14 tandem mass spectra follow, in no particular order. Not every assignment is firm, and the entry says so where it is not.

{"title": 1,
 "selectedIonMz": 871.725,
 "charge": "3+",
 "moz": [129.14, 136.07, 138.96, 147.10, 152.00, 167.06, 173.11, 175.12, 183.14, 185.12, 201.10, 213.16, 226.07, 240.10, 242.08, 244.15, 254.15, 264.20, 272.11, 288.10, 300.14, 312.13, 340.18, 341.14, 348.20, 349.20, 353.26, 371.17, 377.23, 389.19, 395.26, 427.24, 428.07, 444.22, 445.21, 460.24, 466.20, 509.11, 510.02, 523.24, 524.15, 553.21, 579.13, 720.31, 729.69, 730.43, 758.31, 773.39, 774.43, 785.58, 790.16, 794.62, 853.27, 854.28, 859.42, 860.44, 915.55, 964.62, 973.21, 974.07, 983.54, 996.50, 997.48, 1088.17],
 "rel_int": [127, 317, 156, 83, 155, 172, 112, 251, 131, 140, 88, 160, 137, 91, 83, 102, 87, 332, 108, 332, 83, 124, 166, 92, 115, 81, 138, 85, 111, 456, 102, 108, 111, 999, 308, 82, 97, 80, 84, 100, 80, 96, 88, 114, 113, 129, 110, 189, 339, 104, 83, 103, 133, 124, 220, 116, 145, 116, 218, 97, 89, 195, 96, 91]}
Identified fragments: none
Rank 1: no peptide assigned

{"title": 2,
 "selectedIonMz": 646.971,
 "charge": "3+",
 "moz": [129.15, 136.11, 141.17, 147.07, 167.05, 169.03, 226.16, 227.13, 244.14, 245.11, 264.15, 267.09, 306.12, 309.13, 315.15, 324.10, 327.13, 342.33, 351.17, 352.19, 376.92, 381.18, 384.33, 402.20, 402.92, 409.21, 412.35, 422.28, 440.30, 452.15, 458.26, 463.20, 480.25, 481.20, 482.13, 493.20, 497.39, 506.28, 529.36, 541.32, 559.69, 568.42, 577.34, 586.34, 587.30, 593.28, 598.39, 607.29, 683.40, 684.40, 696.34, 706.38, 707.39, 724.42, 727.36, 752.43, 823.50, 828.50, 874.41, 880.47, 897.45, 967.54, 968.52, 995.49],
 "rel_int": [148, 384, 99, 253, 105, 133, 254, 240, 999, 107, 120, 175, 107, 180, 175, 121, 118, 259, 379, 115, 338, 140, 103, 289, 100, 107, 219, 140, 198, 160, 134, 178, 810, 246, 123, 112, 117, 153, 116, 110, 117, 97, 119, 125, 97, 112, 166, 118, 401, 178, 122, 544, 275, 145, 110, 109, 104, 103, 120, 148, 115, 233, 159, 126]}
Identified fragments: y1 at 147.07, y2 at 244.14, y4 at 458.26, y5 at 529.36, y6 at 586.34, y7 at 683.40, y7^2+ at 342.33, b3 at 351.17, b4 at 480.25, b5 at 577.34, b7^2+ at 402.20, b8 at 874.41, y2-H2O at 226.16, y4-H2O at 440.30, y8-H3PO4 at 752.43, y8-H3PO4^2+ at 376.92, y9-H3PO4 at 823.50, y9-H3PO4^2+ at 412.35, y10-H3PO4 at 880.47, y11-H3PO4 at 967.54, b4-NH3 at 463.20, b3 13C at 352.19, y7 13C at 684.40, y11-H3PO4 13C at 968.52
Rank 1: VNHEPEPASGAS(ph)PGATIPK (firm, 98%)

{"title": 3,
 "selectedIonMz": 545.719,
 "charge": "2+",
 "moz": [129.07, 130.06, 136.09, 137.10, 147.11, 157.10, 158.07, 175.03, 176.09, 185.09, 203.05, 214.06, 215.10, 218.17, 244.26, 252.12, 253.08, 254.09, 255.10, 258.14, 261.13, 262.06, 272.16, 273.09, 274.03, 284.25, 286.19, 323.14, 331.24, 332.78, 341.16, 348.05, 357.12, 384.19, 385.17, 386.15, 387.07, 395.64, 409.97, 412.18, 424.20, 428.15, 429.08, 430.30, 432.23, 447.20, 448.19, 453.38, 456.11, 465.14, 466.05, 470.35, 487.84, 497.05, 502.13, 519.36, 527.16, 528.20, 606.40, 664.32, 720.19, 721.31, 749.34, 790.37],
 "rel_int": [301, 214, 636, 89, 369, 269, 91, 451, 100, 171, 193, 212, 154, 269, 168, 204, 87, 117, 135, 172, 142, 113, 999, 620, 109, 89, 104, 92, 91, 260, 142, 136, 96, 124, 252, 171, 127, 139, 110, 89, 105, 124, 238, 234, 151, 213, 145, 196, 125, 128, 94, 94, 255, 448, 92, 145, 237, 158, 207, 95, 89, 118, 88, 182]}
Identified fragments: y1 at 147.11, y2 at 218.17, y3 at 331.24, y4 at 432.23, y5 at 519.36, y6 at 606.40, y7 at 721.31, b2 at 203.05, y1-H2O at 129.07, y8-H3PO4 at 790.37, b2-H2O at 185.09, b3-H3PO4 at 272.16, a2 at 175.03, precursor-H3PO4^2+ at 497.05
Rank 1: SDS(ph)DSSTLAK (good, 95%)

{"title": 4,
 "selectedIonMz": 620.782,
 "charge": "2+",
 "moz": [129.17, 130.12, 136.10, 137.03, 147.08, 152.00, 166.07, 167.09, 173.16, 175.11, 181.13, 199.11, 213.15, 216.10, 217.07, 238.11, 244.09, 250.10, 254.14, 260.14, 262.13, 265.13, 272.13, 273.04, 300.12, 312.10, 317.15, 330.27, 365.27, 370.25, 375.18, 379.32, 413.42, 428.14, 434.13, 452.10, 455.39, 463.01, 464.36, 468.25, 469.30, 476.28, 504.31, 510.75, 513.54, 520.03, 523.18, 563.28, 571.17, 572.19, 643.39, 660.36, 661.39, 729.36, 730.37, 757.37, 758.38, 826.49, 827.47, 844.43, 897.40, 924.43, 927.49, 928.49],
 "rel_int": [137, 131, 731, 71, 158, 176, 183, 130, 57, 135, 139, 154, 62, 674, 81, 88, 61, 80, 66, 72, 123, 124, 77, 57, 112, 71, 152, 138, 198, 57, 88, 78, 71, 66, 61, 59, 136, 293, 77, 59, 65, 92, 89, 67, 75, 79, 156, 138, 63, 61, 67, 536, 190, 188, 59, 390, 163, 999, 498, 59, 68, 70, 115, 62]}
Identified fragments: y1 at 175.11, y2 at 262.13, y3 at 375.18, y4 at 476.28, y5 at 563.28, y6 at 660.36, y8 at 924.43, y8^2+ at 463.01, b2 at 216.10, b3 at 317.15, y2-H2O at 244.09, y6-NH3 at 643.39, y7-H3PO4 at 729.36, y7-H3PO4^2+ at 365.27, y8-H3PO4 at 826.49, y9-H3PO4 at 927.49, y9-H3PO4^2+ at 464.36, b2-NH3 at 199.11, b3-NH3 at 300.12, y6 13C at 661.39, y7-H3PO4 13C at 730.37, y9-H3PO4 13C at 928.49
Rank 1: SQTPS(ph)PSTLSR (firm, 99%)

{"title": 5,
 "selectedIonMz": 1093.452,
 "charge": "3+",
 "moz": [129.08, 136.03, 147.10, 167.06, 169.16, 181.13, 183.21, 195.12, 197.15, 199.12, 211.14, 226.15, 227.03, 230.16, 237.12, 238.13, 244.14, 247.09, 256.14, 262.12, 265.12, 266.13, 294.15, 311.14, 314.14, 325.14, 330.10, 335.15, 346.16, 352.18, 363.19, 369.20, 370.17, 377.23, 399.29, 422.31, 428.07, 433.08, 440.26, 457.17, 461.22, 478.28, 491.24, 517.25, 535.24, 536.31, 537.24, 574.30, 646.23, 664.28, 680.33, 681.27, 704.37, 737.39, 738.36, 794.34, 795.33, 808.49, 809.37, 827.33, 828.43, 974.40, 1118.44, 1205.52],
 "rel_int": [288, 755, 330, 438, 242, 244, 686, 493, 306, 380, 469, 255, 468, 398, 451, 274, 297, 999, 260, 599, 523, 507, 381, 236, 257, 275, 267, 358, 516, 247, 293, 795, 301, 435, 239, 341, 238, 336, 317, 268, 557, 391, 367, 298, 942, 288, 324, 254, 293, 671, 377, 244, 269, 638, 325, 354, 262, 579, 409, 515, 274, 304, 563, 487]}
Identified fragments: none
Rank 1: none found

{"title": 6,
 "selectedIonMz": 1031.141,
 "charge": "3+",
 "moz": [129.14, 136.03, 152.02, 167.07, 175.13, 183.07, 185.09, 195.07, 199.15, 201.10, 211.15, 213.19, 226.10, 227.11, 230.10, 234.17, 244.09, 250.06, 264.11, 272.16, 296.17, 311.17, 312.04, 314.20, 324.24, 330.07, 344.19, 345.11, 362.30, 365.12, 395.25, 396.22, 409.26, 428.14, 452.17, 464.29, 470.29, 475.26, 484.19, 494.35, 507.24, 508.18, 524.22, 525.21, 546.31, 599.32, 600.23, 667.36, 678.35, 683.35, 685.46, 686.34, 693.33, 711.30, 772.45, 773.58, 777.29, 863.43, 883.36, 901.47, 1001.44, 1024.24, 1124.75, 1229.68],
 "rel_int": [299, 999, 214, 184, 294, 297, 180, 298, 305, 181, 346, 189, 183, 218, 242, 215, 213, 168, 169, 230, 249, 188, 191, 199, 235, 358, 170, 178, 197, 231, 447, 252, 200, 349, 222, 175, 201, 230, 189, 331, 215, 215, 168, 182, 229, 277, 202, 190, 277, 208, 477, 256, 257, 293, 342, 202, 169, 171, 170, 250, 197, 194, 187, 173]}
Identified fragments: none
Rank 1: not identified

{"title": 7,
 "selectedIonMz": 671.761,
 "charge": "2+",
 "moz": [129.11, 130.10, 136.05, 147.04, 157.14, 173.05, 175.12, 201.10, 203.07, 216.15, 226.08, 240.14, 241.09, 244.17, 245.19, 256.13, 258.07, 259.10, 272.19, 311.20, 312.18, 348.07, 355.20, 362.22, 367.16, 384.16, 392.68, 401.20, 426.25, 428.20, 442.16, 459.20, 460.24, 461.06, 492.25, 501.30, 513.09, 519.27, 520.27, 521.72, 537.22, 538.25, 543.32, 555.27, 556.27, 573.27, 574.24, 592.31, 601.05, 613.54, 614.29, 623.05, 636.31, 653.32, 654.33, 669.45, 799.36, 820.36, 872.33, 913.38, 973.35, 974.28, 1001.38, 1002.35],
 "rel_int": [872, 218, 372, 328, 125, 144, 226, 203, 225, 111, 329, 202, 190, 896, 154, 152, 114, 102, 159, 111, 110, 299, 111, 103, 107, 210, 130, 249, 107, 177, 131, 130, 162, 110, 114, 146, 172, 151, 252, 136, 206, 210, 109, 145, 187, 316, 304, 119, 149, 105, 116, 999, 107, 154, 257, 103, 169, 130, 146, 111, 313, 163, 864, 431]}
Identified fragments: y1 at 147.04, y2 at 244.17, y6^2+ at 384.16, b2 at 203.07, y1-H2O at 129.11, y2-H2O at 226.08, y3-H2O at 355.20, y4-H3PO4 at 442.16, y6-H3PO4 at 669.45, y8-H3PO4 at 913.38, b8-H3PO4 at 872.33, b9-H3PO4 at 1001.38, a2 at 175.12, precursor-H3PO4^2+ at 623.05, b9-H3PO4 13C at 1002.35
Rank 1: SDEEDRAS(ph)EPK (firm, 99%)

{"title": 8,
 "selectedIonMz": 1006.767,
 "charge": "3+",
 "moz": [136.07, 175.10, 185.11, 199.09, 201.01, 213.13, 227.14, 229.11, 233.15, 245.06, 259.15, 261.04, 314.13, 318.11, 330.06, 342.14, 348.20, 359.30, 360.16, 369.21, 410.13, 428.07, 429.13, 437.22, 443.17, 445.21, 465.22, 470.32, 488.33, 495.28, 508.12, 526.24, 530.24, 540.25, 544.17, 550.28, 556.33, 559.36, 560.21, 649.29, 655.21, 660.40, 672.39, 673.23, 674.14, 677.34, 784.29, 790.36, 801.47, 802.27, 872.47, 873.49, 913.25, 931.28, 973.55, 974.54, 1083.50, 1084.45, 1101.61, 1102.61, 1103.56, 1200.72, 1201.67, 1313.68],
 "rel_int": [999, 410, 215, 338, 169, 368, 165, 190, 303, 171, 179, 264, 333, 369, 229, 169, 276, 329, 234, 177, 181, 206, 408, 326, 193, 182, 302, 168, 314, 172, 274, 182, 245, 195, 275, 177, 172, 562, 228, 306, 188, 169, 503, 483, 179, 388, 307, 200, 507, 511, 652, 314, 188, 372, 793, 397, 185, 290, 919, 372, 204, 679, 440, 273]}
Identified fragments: y1 at 175.10, y3 at 359.30, y4 at 488.33, y5 at 559.36, y6 at 672.39, y7 at 801.47, y8 at 872.47, y9 at 973.55, y10 at 1101.61, y11 at 1200.72, y12 at 1313.68, y2-NH3 at 229.11, y3-NH3 at 342.14, y4-H2O at 470.32, y10-H2O at 1083.50, b2-H3PO4 at 199.09, b3-H3PO4 at 314.13, b4-H3PO4 at 429.13, b5-H3PO4 at 544.17, b7-H3PO4 at 802.27, b8-H3PO4 at 931.28, imm Y at 136.07, y5 13C at 560.21, y8 13C at 873.49, y10 13C at 1102.61, y11 13C at 1201.67
Rank 1: DT(ph)DDDEEEPDPYGFIVQTAEIAEIAR (firm, 98%)

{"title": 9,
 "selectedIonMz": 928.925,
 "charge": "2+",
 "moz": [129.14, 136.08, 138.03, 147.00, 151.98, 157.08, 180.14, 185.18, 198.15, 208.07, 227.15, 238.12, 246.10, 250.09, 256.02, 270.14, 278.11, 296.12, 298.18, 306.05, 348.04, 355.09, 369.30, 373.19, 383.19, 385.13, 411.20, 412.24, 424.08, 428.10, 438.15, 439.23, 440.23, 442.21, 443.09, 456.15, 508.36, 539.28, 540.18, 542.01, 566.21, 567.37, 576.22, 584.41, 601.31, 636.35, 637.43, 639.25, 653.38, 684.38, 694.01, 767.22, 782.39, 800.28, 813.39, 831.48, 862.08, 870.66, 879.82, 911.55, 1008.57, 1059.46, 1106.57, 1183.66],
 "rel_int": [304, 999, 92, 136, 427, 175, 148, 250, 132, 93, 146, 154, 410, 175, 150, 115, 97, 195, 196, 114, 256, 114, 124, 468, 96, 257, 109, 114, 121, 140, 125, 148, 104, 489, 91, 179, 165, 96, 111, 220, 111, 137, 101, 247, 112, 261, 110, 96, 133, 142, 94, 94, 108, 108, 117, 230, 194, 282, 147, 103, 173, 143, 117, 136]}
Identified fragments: y1 at 147.00, y3 at 373.19, y4 at 540.18, y6 at 767.22, y9 at 1106.57, b2 at 185.18, b3 at 256.02, b4 at 385.13, b5 at 456.15, b6 at 584.41, y1-H2O at 129.14, y3-H2O at 355.09, y4-H3PO4 at 442.21, y8-H3PO4 at 911.55, y9-H3PO4 at 1008.57, b3-H2O at 238.12, b5-H2O at 438.15, b6-H2O at 566.21, b6-NH3 at 567.37, b7-H3PO4 at 653.38, b13-H3PO4^2+ at 694.01, a2 at 157.08, a5 at 428.10, precursor-H3PO4^2+ at 879.82, y4-H3PO4 13C at 443.09
Rank 1: SPAEAKS(ph)PIEVKS(ph)PEK (firm, 98%)

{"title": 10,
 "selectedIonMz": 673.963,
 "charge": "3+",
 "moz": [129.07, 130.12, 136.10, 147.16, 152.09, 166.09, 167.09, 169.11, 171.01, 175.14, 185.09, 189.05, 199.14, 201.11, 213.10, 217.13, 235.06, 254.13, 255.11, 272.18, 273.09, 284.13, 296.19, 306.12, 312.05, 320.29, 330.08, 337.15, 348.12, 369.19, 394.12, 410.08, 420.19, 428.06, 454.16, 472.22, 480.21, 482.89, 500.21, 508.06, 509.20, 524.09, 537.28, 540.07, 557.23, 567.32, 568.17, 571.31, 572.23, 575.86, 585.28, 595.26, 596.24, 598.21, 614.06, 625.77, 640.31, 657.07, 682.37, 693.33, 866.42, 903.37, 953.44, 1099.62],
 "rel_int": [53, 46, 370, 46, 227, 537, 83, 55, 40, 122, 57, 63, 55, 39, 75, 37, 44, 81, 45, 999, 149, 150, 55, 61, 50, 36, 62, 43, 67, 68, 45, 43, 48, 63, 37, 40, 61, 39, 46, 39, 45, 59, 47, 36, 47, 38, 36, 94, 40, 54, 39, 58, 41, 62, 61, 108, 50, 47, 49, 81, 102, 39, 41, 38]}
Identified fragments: y1 at 175.14, y2 at 272.18, y5 at 571.31, b2 at 189.05, b3^2+ at 152.09, b6 at 585.28, b7 at 682.37, y2-H2O at 254.13, y3-H2O at 369.19, y6-H3PO4 at 640.31, y8-H3PO4 at 866.42, y9-H3PO4 at 953.44, b3-H2O at 284.13, b6-H2O at 567.32, y5 13C at 572.23
Rank 1: TSLPDAPVGMSPES(ph)PSDPR (good, 95%)

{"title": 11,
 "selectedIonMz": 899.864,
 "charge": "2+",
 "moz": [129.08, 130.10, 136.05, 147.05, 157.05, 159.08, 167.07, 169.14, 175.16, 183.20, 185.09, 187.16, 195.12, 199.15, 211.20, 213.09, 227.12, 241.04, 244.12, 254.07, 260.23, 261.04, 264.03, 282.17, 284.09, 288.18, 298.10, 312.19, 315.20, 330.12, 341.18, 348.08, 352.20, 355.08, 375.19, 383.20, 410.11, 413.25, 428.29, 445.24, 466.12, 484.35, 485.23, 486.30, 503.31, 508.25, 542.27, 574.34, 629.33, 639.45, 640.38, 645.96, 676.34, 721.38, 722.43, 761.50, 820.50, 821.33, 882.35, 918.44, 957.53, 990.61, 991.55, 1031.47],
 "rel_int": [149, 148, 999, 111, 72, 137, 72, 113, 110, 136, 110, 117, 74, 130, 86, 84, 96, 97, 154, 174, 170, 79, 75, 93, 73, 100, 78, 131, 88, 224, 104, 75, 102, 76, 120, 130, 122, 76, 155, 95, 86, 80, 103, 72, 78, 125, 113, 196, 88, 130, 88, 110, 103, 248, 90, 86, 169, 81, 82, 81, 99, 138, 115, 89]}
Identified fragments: y1 at 147.05, y2 at 260.23, y3 at 375.19, y4 at 503.31, y5 at 574.34, y6 at 721.38, y7 at 820.50, y9 at 990.61, y1-H2O at 129.08, b2-H3PO4 at 185.09, y6 13C at 722.43, y7 13C at 821.33
Rank 1: S(ph)DS(ph)ETEGLVFAQDLK (good, 95%)

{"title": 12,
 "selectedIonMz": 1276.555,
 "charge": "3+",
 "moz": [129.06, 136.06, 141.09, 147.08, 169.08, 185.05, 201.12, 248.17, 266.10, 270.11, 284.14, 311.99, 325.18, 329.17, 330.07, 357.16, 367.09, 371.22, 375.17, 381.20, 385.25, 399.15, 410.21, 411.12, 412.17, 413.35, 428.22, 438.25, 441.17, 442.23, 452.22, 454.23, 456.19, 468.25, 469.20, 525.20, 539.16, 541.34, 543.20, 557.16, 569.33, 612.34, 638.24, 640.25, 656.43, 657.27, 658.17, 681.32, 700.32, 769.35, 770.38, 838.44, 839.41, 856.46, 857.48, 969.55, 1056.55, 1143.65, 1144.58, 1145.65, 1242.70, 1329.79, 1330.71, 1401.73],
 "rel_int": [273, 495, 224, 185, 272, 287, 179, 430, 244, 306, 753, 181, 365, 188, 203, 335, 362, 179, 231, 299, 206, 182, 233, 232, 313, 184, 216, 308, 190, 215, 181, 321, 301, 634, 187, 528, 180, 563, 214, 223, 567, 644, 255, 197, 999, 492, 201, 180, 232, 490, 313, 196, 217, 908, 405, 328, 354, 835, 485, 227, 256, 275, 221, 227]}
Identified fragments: y1 at 147.08, y2 at 248.17, y4 at 468.25, y5 at 569.33, y6 at 656.43, y7 at 769.35, y7^2+ at 385.25, y8 at 856.46, y9 at 969.55, y10 at 1056.55, y11 at 1143.65, y12 at 1242.70, y13 at 1329.79, b2 at 185.05, b3 at 284.14, b4 at 412.17, b5 at 541.34, b6 at 612.34, y1-H2O at 129.06, y6-H2O at 638.24, y8-H2O at 838.44, b3-H2O at 266.10, b7-H2O at 681.32, b9-H2O or y8-NH3 at 839.41, imm Y at 136.06, y4 13C at 469.20, y6 13C at 657.27, y7 13C at 770.38, y11 13C at 1144.58, y13 13C at 1330.71
Rank 1: SPVQEASSATDTDTNS(ph)QEDPADTASVSSLSLSTGYTK (speculative, 25%); SPVQEASSATDTDTNSQEDPADT(ph)ASVSSLSLSTGYTK (speculative, 20%); SPVQEASSATDTDT(ph)NSQEDPADTASVSSLSLSTGYTK (speculative, 15%); SPVQEASSATDT(ph)DTNSQEDPADTASVSSLSLSTGYTK (speculative, 10%); none of these (speculative, 30%)

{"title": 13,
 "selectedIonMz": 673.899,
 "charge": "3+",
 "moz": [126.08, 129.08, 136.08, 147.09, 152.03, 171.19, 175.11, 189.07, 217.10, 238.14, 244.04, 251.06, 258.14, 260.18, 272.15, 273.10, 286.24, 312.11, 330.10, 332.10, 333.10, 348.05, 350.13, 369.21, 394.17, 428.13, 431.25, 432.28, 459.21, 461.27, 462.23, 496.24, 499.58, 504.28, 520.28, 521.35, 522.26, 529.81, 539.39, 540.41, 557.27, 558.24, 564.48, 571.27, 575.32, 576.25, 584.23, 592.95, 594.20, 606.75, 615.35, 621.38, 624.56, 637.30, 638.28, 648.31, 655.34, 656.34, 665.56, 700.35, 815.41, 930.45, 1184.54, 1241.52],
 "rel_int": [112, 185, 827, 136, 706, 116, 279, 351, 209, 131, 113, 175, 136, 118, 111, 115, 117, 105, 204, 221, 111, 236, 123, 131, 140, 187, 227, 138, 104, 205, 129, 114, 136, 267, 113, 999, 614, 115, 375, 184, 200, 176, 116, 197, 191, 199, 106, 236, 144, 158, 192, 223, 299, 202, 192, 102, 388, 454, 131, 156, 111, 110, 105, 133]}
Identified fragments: y1 at 175.11, y5 at 571.27, y5^2+ at 286.24, y6 at 700.35, y7 at 815.41, y8 at 930.45, y9^2+ at 529.81, b2 at 217.10, b3 at 332.10, y2-H2O at 272.15, y2-NH3 at 273.10, y4-H2O at 496.24, y10-H3PO4^2+ at 564.48, y11-H3PO4 at 1184.54, y11-H3PO4^2+ at 592.95, y12-H3PO4 at 1241.52, y12-H3PO4^2+ at 621.38, a2 at 189.07, imm Y at 136.08
Rank 1: SEDYDAGGS(ph)QDDEGSHDR (good, 95%)

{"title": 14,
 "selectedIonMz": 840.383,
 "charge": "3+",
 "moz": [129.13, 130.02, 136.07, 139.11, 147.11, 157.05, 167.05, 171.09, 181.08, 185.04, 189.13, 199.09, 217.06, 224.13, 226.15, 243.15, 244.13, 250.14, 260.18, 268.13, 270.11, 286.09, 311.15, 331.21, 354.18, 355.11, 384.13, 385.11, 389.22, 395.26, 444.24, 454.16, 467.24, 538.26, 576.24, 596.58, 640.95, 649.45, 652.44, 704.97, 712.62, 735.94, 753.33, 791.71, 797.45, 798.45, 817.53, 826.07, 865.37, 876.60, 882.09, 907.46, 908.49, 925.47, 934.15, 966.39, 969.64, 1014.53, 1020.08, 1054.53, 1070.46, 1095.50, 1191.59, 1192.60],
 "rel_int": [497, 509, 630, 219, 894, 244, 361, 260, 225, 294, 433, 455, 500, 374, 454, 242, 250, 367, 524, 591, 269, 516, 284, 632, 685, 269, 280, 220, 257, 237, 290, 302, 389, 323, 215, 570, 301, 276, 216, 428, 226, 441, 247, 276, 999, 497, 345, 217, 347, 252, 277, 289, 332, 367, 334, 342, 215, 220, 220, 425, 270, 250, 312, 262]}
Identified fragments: y1 at 147.11, y2 at 260.18, y3 at 331.21, y4 at 444.24, y7 at 797.45, y8 at 925.47, y9 at 1054.53, y10 at 1191.59, y16^2+ at 876.60, y17^2+ at 934.15, y18^2+ at 969.64, y19^2+ at 1020.08, y20^3+ at 712.62, b2 at 217.06, b3 at 384.13, y1-H2O at 129.13, y2-NH3 at 243.15, y8-H2O at 907.46, b2-H2O at 199.09, b3-H3PO4 at 286.09, a2 at 189.13, y7 13C at 798.45, y10 13C at 1192.60
Rank 1: SES(ph)PTADSDASSLHEQPQQIAIK (good, 95%)

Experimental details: The material is from Mus musculus. Spectrometer: Orbitrap Fusion Lumos. Low-resolution MS/MS; allow 0.5 m/z on fragment masses.